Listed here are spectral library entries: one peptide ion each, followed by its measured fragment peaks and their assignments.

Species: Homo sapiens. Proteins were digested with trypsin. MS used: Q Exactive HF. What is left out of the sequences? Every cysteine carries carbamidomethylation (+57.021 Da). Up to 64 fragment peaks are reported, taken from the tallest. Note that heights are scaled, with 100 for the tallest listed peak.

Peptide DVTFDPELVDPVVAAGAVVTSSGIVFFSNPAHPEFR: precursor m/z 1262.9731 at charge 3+
120.081 <16> <imm F>
175.119 <16> <y1>
187.107 <50> <a2>
197.129 <14> <internal PV>
199.107 <13> <internal PE-CO>
215.102 <64> <b2>
221.128 <26> <internal TF-CO>
227.102 <60> <internal PE>
249.122 <28> <internal TF>
296.196 <16> <internal PVV>
298.139 <51> <b3-H2O>
305.974 <8>
312.155 <18> <internal VDP>
316.149 <58> <b3>
322.187 <19> <y2>
340.186 <58> <internal PEL>
342.128 <29> <internal DPE>
364.149 <93> <internal TFD>
367.234 <12> <internal PVVA>
370.207 <12>
389.219 <13>
411.220 <14> <internal VDPV>
439.256 <20> <internal PELV>
445.209 <21> <b4-H2O>
455.212 <31> <internal DPEL>
482.260 <7>
548.282 <100> <y4>
554.282 <71> <internal PELVD>
560.230 <7> <b5-H2O>
566.327 <17>
578.245 <19> <b5>
669.310 <14>
681.353 <18>
685.340 <27> <y5>
764.460 <6>
780.425 <16>
853.429 <41> <y7>
879.481 <6>
917.422 <11> <b8>
967.474 <15> <y8>
980.487 <6>
1016.485 <13> <b9>
1054.504 <13> <y9>
1181.096 <7> <y23^2+>
1181.596 <14> <y23^2+ 13C>
1201.556 <13> <y10>
1231.122 <7>
1254.121 <13>
1328.699 <36> <y26^2+>
1348.651 <25> <y11>
1349.632 <17>
1386.207 <7> <y27^2+>
1386.698 <42>
1436.236 <17>
1447.687 <16> <y12>
1448.708 <15>
1605.811 <32>
1617.805 <14> <y14>
1791.835 <7>
1792.918 <10>
1892.930 <15> <y17>
1893.891 <14>
1991.975 <11> <y18>
1993.017 <24>
P(correct): 99%

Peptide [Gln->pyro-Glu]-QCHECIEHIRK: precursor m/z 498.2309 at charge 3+
102.056 <9> <imm E>
110.072 <100> <imm H>
116.017 <5>
120.081 <6>
129.066 <26>
129.102 <85> <y1-H2O>
130.087 <8> <y1-NH3>
134.632 <5>
136.076 <26>
146.704 <5>
147.113 <7> <y1>
173.128 <6>
175.119 <21>
186.124 <8>
208.952 <5>
218.079 <5>
226.119 <6>
235.144 <9>
243.145 <29>
244.075 <7> <a2>
249.098 <5> <internal HE-H2O>
256.165 <17>
267.107 <7> <internal HE>
277.183 <25> <y4^2+>
283.147 <5>
288.201 <5>
303.213 <9> <y2>
313.189 <5>
332.696 <7> <y5-H2O^2+>
335.608 <5>
342.214 <16>
345.225 <8>
356.173 <5>
382.208 <5>
384.263 <7>
394.245 <21>
399.235 <24>
407.878 <18> <y9^3+>
409.129 <19> <b3>
412.251 <7>
416.299 <22> <y3>
425.261 <23>
453.283 <5>
455.534 <20>
463.264 <5>
470.309 <7>
478.258 <7> <y7^2+>
492.559 <10> <prec-NH3^3+>
510.177 <7> <a4>
533.777 <7> <y8-H2O^2+>
538.172 <18> <b4>
553.357 <47> <y4>
554.303 <10>
555.195 <5>
563.296 <7>
607.193 <7>
650.290 <7>
670.205 <8> <a5>
682.397 <24> <y5>
698.199 <41> <b5>
812.280 <5>
878.438 <6>
880.455 <5>
940.321 <5> <b7>
P(correct): 99%

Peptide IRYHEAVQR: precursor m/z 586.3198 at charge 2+
102.056 <16> <imm E>
110.072 <19> <imm H>
116.388 <18>
118.474 <13>
129.102 <36>
142.956 <18>
147.112 <19>
156.145 <17>
163.367 <16>
175.118 <100> <y1>
177.704 <14>
205.658 <16>
253.165 <36> <b2-NH3>
270.193 <16> <b2>
370.196 <22> <y6^2+>
458.304 <62>
473.283 <22> <y4>
577.806 <59> <prec-NH3^2+>
602.324 <25> <y5>
690.461 <14>
739.385 <26> <y6>
902.437 <55> <y7>
997.542 <21>
1015.510 <18>
P(correct): 99%